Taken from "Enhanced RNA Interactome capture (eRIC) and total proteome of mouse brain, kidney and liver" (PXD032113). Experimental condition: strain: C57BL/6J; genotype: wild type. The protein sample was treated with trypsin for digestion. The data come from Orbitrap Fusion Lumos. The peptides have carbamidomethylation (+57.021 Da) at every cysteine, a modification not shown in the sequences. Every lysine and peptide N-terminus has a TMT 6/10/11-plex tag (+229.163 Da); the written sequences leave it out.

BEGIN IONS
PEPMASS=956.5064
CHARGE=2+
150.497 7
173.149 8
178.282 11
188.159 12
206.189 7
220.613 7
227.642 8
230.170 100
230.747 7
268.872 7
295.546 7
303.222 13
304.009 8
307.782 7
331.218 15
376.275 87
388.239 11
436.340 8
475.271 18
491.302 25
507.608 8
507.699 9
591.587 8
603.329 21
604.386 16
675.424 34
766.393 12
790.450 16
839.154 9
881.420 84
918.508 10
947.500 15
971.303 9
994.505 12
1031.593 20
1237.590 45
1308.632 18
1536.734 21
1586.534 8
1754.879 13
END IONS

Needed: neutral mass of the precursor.
Applying (m/z − 1.00728) × 2 yields 1910.998 Da.

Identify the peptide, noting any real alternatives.
#1 TGSQYDIQDAIDK (confidence 99%)

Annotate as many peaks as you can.
230.170 tag ion, 303.222 a1, 331.218 b1, 376.275 y1, 388.239 b2, 475.271 b3, 491.302 y2, 603.329 b4, 604.386 y3, 675.424 y4, 766.393 b5, 790.450 y5, 881.420 b6, 918.508 y6, 947.500 parent-H2O^2, 994.505 b7, 1031.593 y7, 1237.590 b9, 1308.632 b10, 1536.734 b12

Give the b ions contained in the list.
b1, b2, b3, b4, b5, b6, b7, b9, b10 and b12.

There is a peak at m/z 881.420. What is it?
m/z 881.420, ion b6, the first 6 residues (TGSQYD), charge 1+.

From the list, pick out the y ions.
y1, y2, y3, y4, y5, y6 and y7.

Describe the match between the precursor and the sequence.
Referenced to the computed m/z of 956.5068, the error is -0.5 ppm.